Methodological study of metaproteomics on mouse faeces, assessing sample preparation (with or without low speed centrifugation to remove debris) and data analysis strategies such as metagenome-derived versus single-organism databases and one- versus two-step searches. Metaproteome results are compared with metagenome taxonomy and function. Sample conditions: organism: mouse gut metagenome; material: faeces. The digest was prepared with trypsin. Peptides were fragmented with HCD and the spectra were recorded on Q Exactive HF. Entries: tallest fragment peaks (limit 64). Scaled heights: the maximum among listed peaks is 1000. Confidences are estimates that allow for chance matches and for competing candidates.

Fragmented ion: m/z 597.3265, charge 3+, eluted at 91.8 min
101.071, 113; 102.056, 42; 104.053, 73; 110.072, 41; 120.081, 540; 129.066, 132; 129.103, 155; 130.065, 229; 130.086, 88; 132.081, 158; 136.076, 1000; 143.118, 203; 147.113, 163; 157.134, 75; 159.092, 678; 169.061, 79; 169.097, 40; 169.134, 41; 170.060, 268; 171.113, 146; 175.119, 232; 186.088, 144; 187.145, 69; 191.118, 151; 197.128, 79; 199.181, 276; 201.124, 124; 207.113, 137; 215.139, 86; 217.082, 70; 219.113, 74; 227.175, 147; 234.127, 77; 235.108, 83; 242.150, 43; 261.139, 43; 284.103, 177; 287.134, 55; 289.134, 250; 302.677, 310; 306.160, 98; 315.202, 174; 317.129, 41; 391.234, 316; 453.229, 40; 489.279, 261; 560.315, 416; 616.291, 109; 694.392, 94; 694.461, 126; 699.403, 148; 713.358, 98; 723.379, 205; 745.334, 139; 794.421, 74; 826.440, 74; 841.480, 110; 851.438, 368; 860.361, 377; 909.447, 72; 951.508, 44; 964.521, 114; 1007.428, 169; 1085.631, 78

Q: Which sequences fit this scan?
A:
  GQTGQQLLLGAYASLNR [high]

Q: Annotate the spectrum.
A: y1 (175.119), y4 (489.279), y5 (560.315), y6 (723.379), y7 (794.421), y8 (851.438), y9 (964.521), b2 (186.088), b3 (287.134), b7 (713.358), b8 (826.440), b2-NH3 (169.061), int. LGA (242.150), imm(Q) (101.071), imm(Y) (136.076)

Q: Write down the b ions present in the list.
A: b2, b3, b7 and b8.